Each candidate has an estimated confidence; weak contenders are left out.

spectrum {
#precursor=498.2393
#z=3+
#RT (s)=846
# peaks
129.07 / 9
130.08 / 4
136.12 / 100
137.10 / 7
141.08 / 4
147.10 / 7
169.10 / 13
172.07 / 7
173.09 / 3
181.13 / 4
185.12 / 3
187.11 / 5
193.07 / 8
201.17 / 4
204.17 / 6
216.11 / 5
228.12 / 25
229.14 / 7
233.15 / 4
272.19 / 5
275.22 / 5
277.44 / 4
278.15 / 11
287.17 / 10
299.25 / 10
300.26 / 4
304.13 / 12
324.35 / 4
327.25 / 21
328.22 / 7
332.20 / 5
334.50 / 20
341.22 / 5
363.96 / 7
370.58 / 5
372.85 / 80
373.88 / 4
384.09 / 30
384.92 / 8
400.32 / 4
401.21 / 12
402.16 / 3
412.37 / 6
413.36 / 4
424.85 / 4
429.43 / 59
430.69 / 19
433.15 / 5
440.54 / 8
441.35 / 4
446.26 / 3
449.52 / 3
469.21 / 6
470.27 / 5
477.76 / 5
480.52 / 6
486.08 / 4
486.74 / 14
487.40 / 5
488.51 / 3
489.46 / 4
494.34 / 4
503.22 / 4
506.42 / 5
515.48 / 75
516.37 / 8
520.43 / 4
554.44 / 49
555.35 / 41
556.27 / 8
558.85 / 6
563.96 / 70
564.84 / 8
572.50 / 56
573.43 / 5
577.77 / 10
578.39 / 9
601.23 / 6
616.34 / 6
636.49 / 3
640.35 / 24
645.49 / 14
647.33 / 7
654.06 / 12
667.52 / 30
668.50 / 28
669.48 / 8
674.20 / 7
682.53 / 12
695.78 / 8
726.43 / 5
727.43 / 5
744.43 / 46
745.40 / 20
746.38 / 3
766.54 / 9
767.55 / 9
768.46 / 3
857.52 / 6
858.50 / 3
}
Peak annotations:
147.10  y1
204.17  y2
275.22  y3
647.33  y6
744.43  y7
372.85  y7(2+)
857.52  y8
429.43  y8(2+)
486.74  y9(2+)
515.48  y10(2+)
572.50  y11(2+)
654.06  y12(2+)
682.53  y13(2+)
645.49  b12(2+)
129.07  y1-H2O
169.10  b2-H2O
136.12  imm(Y)
745.40  y7 13C
858.50  y8 13C
Interpretation: EGYNGDLPSREAGK
Estimated confidence: 99%
Elemental formula: C62H97N19O24; Monoisotopic mass: 1491.6954 Da; Precursor mass error: +0.5 ppm; Share of listed intensity explained: 42%; Bonds covered: 11 of 13; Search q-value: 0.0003; Protein match: Small acid-soluble spore protein alpha/beta type (Ccel_3343, B8I1J7); Taxon: Ruminiclostridium cellulolyticum

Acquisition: Recorded for this sample: organism: Ruminiclostridium cellulolyticum + Desulfovibrio vulgaris + Methanospirillum hungatei + Methanosaeta concilii; strain: H10 + Hildenborough + JF-1 + GP6; material: cells (quad-culture cell pellet); medium: modified VM medium with 10 g/L cellulose. The digest was prepared with trypsin. Mass spectrometer LTQ Orbitrap Elite, fragmentation HCD. Fragment masses are of low resolution, good to about 0.5 m/z.